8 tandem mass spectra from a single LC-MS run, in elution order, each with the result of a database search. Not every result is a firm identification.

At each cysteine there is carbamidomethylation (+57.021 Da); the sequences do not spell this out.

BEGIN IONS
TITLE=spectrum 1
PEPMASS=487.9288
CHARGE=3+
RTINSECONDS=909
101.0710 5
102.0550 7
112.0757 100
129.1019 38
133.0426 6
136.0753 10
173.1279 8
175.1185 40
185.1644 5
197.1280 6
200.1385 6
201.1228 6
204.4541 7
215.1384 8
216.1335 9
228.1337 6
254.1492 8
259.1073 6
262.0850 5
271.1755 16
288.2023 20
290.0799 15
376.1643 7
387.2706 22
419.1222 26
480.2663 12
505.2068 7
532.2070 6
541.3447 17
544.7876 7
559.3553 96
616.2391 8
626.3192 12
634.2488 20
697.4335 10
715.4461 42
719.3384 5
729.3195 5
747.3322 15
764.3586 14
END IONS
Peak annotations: 175.12 -> y1, 288.20 -> y2, 387.27 -> y3, 559.36 -> y5, 715.45 -> y6, 216.13 -> b2, 376.16 -> b3, 505.21 -> b4, 634.25 -> b5, 747.33 -> b6, 271.18 -> y2-NH3, 541.34 -> y5-H2O, 697.43 -> y6-H2O, 616.24 -> b5-H2O, 729.32 -> b6-H2O, 719.34 -> a6, 173.13 -> internal-TV-CO, 200.14 -> internal-K[Formyl]A-CO, 201.12 -> internal-TV, 228.13 -> internal-K[Formyl]A, 262.09 -> internal-CE-CO, 290.08 -> internal-CE, 419.12 -> internal-CEE, 532.21 -> internal-CEEI, 102.06 -> E immonium, 133.04 -> C(cam) immonium
ID: SKCEEIK[Formyl]ATVIR
Conf.: 90%
Not ruled out: nothing close
Molecular formula: C61H108N18O21S; Calculated monoisotopic mass: 1460.7657 Da; Precursor mass error: -0.8 ppm

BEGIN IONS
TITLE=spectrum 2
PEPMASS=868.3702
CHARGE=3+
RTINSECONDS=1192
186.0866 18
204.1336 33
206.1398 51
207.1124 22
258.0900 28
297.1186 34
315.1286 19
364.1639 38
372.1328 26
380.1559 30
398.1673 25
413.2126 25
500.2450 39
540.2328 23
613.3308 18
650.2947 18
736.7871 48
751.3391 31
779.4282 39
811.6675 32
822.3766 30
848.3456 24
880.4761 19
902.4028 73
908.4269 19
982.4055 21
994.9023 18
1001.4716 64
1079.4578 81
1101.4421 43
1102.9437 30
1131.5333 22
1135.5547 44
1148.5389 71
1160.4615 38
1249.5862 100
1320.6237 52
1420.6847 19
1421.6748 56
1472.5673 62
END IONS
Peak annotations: no ion series assigned
ID: not identified

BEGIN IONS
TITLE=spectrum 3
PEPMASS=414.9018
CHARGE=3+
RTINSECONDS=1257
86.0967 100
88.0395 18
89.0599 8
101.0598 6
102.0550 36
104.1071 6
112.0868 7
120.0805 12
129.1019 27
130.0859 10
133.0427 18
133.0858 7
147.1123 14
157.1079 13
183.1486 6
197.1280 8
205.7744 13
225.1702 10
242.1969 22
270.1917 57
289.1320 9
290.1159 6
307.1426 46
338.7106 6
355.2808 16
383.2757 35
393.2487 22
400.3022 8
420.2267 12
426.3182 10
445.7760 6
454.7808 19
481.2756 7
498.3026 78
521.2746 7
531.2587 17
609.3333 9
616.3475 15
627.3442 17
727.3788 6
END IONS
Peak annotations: 147.11 -> y1, 307.14 -> y2, 420.23 -> y3, 616.35 -> y5, 270.19 -> b2, 383.28 -> b3, 498.30 -> b4, 627.34 -> b5, 129.10 -> y1-H2O, 130.09 -> y1-NH3, 289.13 -> y2-H2O, 290.12 -> y2-NH3, 727.38 -> y6-H2O, 481.28 -> b4-NH3, 609.33 -> b5-H2O, 242.20 -> a2, 355.28 -> a3, 197.13 -> internal-LT[Dehydrated], 86.10 -> L/I immonium, 88.04 -> D immonium, 102.06 -> E immonium, 112.09 -> R-NH3 immonium, 133.04 -> C(cam) immonium
ID: RILDELT[Dehydrated]LCK
Conf.: 55%
Not ruled out: RILDE[Dehydrated]LTLCK (prob. 15%)
The doubt is over which residue is modified.

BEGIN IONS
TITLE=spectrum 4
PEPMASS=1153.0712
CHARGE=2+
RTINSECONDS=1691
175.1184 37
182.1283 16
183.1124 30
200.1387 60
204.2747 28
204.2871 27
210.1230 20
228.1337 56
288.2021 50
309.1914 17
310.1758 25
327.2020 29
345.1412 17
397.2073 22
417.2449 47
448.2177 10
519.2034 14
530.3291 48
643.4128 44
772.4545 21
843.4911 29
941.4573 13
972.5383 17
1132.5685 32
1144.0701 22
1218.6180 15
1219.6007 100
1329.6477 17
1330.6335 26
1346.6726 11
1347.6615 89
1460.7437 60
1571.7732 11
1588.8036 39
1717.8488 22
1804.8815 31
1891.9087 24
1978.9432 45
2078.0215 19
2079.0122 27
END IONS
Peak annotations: 175.12 -> y1, 288.20 -> y2, 417.24 -> y3, 530.33 -> y4, 643.41 -> y5, 772.45 -> y6, 843.49 -> y7, 972.54 -> y8, 1132.57 -> y9, 1219.60 -> y10, 1347.66 -> y11, 1460.74 -> y12, 1588.80 -> y13, 1717.85 -> y14, 1804.88 -> y15, 1891.91 -> y16, 1978.94 -> y17, 2078.02 -> y18, 228.13 -> b2, 327.20 -> b3, 1329.65 -> y11-H2O, 1330.63 -> y11-NH3, 1571.77 -> y13-NH3, 210.12 -> b2-H2O, 309.19 -> b3-H2O, 310.18 -> b3-NH3, 397.21 -> b4-NH3, 941.46 -> b9-NH3, 200.14 -> a2, 1144.07 -> precursor-H2O++, 345.14 -> internal-SEQ, 2079.01 -> y18 iso1
ID: QVVSSSEQLQSCQ[Deamidated]AEIIELR
Conf.: 99%
Not ruled out: nothing close
Molecular formula: C95H161N27O37S; Calculated monoisotopic mass: 2304.1267 Da; Precursor mass error: +0.5 ppm

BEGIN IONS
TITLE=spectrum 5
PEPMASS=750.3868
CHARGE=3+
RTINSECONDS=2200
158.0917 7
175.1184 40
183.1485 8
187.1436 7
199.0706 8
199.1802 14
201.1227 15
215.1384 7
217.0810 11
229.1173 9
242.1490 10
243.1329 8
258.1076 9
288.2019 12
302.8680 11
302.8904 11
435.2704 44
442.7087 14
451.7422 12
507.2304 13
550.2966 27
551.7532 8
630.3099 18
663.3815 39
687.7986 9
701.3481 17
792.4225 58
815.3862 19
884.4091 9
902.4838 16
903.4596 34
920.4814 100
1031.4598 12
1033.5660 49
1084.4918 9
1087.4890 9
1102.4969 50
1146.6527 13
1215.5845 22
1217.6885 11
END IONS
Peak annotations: 175.12 -> y1, 1215.58 -> y11, 258.11 -> b3, 792.42 -> b8, 1033.57 -> b10, 158.09 -> y1-NH3
ID: AEGPPRLAIQGPEDSPSRQSR picked at isotope +1
Conf.: 60%
Not ruled out: nothing close

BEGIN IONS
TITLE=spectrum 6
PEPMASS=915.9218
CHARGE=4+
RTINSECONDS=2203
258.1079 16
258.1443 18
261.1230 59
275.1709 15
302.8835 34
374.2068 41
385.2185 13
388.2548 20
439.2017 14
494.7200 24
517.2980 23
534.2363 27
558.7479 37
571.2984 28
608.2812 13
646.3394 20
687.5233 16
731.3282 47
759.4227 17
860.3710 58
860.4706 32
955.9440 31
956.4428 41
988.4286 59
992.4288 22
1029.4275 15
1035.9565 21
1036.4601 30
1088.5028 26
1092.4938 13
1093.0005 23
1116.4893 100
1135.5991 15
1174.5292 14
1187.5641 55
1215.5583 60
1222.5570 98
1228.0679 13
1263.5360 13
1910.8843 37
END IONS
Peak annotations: 1187.56 -> y20++, 258.11 -> b2, 860.37 -> b7, 988.43 -> b8, 494.72 -> b8++, 1116.49 -> b9, 558.75 -> b9++, 1215.56 -> b10, 608.28 -> b10++, 258.14 -> y2-H2O
ID: EQAQSCRQQVAPM[Oxidation]DDETGKELVLALYDYQ[Deamidated]EK picked at isotope +1
Conf.: 35%
Not ruled out: EQAQSCRQQVAPM[Oxidation]DDETGKELVLALYDYQEK picked at isotope +2 (prob. 5%)
The extra dalton could be deamidation or an isotope peak.

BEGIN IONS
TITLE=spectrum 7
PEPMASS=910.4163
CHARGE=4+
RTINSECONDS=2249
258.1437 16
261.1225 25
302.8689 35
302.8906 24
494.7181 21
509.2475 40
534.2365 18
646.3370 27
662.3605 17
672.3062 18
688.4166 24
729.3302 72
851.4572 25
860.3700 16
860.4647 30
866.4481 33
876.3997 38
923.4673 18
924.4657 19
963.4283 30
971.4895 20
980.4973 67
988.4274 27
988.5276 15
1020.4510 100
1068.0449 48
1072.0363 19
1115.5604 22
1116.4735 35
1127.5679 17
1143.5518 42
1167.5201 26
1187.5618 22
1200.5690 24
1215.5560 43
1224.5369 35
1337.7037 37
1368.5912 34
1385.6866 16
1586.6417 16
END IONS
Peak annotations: 646.34 -> y5, 860.46 -> y7, 988.53 -> y8, 1385.69 -> y11, 860.37 -> b6, 988.43 -> b7, 494.72 -> b7++, 1116.47 -> b8, 1215.56 -> b9, 258.14 -> y2-NH3, 971.49 -> y8-NH3, 729.33 -> b11-H2O++, 1187.56 -> a9, 534.24 -> internal-PYLC
ID: IRDWCEQQVPYLCPDYQ[Deamidated]SYFQTIEELQK picked at isotope +1
Conf.: 45%
Not ruled out: IRDWCEQQVPYLCPDYQSYFQTIEELQK picked at isotope +2 (prob. 45%)
The extra dalton could be deamidation or an isotope peak.

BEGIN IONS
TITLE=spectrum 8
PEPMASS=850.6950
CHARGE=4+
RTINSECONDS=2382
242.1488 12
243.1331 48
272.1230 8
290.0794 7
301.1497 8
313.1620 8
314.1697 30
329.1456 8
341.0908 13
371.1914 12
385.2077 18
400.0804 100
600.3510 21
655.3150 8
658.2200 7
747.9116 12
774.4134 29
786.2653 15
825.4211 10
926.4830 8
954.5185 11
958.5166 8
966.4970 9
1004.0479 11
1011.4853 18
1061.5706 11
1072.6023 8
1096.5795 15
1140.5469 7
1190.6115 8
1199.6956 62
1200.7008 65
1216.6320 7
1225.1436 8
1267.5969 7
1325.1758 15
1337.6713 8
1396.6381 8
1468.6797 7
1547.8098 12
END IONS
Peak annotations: 958.52 -> y9, 1199.70 -> y11, 600.35 -> y11++, 243.13 -> b2, 314.17 -> b3, 385.21 -> b4, 1011.49 -> b20-H2O++, 242.15 -> internal-AAV, 272.12 -> internal-EAA, 329.15 -> internal-GEAA, 371.19 -> internal-EAAV, 1200.70 -> y11 iso1
ID: LEAAVTQSEQQGEAALADARCKLAELEGALQK picked at isotope +1
Conf.: 55%
Not ruled out: nothing close

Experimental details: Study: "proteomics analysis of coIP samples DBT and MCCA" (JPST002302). Taxon: Mus musculus. Conditions of this sample: treatment: anti-MCCA antibody pull-down. The proteins were cleaved with trypsin. Note that the data were acquired on Q Exactive with HCD fragmentation.